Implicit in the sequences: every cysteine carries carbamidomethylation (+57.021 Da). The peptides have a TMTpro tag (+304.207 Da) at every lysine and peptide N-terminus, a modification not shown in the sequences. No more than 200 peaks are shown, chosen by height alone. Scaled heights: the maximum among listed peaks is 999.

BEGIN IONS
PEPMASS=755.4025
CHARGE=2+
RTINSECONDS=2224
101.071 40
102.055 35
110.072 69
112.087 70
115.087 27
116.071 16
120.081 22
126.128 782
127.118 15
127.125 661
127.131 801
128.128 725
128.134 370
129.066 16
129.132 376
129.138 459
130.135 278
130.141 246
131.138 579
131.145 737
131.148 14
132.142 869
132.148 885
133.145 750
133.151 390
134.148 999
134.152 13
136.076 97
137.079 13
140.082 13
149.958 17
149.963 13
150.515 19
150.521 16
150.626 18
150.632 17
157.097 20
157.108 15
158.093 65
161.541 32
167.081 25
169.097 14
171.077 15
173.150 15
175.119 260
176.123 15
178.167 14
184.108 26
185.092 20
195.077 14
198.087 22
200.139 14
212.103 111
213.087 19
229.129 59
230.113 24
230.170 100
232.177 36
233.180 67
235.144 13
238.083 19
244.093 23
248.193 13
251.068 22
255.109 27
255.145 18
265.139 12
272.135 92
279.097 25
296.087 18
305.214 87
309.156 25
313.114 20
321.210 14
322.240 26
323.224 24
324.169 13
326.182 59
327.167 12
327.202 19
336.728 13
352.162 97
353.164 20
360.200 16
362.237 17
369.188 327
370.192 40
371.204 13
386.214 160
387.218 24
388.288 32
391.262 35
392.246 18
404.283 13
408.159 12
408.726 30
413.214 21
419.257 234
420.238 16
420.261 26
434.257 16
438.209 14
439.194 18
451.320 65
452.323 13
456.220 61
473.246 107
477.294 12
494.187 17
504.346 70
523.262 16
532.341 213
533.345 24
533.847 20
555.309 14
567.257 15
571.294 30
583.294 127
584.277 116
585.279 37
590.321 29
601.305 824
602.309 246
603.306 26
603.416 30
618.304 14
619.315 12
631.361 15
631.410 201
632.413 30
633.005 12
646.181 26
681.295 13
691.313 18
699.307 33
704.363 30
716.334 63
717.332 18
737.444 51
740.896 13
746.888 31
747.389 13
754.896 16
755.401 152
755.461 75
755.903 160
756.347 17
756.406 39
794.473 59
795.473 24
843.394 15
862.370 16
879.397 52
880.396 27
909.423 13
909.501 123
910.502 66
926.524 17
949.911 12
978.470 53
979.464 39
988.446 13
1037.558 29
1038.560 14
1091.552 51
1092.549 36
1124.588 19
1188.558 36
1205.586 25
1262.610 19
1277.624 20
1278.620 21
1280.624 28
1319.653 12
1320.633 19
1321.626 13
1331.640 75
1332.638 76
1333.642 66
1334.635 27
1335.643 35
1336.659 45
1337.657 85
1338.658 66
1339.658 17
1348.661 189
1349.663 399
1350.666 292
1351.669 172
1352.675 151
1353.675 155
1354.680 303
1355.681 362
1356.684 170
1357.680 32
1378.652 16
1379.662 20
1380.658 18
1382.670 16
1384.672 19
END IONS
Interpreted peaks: 175.119: y1; 386.214: y3; 473.246: y4; 601.305: y5; 716.334: y6; 879.397: y7; 978.470: y8; 1091.552: y9; 419.257: b1; 532.341: b2; 631.410: b3; 794.473: b4; 909.501: b5; 1037.558: b6; 1124.588: b7; 157.108: y1-H2O; 158.093: y1-NH3; 272.135: y2-NH3; 369.188: y3-NH3; 456.220: y4-NH3; 583.294: y5-H2O; 584.277: y5-NH3; 699.307: y6-NH3; 862.370: y7-NH3; 391.262: a1; 504.346: a2; 603.416: a3; 746.888: p-NH3²⁺; 755.401: p²⁺; 157.097: internal SP-CO; 167.081: internal SP-H2O; 184.108: internal PN-CO; 185.092: internal SP; 212.103: internal PN; 244.093: internal DQ; 279.097: internal YD; 494.187: internal YDQS; 101.071: imm Q; 112.087: imm R-NH3; 136.076: imm Y; 305.214: intact tag; 126.128: reporter; 127.118: reporter; 127.125: reporter; 127.131: reporter; 128.128: reporter; 128.134: reporter; 129.132: reporter; 129.138: reporter; 130.135: reporter; 130.141: reporter; 131.138: reporter; 131.145: reporter; 131.148: reporter; 132.142: reporter; 132.148: reporter; 133.145: reporter; 133.151: reporter; 134.148: reporter; 134.152: reporter; 137.079: imm Y+i; 176.123: y1+i; 370.192: y3-NH3+i; 387.218: y3+i; 420.261: b1+i; 533.345: b2+i; 585.279: y5-NH3+i; 602.309: y5+i; 603.306: y5+2i; 632.413: b3+i; 717.332: y6+i; 747.389: p-NH3²⁺+i; 755.903: p²⁺+i; 756.406: p²⁺+2i; 795.473: b4+i; 880.396: y7+i; 910.502: b5+i; 1038.560: b6+i; 1092.549: y9+i
Candidate: NLVYDQSPNR
Match probability: 0.99
Runners-up: n/a
Elemental formula: C59[13C]7H105N17[15N]2O21
Calculated monoisotopic mass: 1508.7908 Da
Share of listed intensity explained: 75%
Backbone bonds with an ion: 8 of 9
Taxon: Homo sapiens

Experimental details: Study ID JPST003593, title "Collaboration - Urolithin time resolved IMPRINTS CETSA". Species of origin: Homo sapiens. Sample conditions: strain: HEK293; material: cells; fraction: 8. The proteins had been digested by trypsin. MS instrument: Q Exactive | fragmentation: HCD.